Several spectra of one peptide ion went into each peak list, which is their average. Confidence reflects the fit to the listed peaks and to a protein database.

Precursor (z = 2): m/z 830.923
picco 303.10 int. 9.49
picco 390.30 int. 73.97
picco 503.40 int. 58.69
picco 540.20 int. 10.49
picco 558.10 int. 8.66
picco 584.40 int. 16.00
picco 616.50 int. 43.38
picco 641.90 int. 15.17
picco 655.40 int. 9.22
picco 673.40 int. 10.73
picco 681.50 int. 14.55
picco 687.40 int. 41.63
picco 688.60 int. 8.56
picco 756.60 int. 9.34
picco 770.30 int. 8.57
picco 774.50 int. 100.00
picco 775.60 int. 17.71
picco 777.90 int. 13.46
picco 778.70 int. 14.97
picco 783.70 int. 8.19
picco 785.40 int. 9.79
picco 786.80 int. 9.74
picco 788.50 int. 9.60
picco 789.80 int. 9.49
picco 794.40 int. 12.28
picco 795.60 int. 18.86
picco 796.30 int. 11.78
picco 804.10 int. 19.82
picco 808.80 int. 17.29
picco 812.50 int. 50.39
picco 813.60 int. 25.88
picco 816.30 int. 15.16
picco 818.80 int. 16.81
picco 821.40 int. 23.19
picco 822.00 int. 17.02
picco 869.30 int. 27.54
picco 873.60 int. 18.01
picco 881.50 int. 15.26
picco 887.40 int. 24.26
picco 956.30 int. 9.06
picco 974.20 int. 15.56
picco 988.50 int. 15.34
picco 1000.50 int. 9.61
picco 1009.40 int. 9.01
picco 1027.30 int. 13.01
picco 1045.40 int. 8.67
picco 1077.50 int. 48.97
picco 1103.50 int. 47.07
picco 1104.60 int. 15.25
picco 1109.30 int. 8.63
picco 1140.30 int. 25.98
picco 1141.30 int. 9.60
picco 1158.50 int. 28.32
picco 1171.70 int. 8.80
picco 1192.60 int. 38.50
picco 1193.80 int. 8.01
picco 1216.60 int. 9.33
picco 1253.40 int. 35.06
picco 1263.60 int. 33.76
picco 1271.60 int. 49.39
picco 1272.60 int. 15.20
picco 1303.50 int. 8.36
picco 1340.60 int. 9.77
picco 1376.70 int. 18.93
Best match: EIDSLDDVSALLSQR
Est. probability: 99%
Not ruled out: none in contention
Modified residues: none
Calculated mass: 1659.8315 Da
Backbone bonds with an ion: 10 of 14
Order not fixed by the main ion series: E1-S4, Q14-R15
Fragment assignments: y2 (303.10); y3 (390.30); y4 (503.40); y5 (616.50); y6 (687.40); y7 (774.50); y8 (873.60); y9 (988.50); y10 (1103.50); y11 (1216.60); b5 (558.10); b6 (673.40); b7 (788.50); b8 (887.40); b10 (1045.40); b11 (1158.50); b12 (1271.60); b5-H2O (540.20); b6-H2O (655.40); b7-H2O (770.30); b8-H2O (869.30); b9-H2O (956.30); b13-H2O (1340.60); prec-H2O++ (822.00); y6 M+1 (688.60); y7 M+1 (775.60); y10 M+1 (1104.60); b12 M+1 (1272.60)

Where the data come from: The sample material stems from Schizosaccharomyces pombe. Tandem mass spectra were obtained by CID. Fragment tolerance: 0.5 m/z.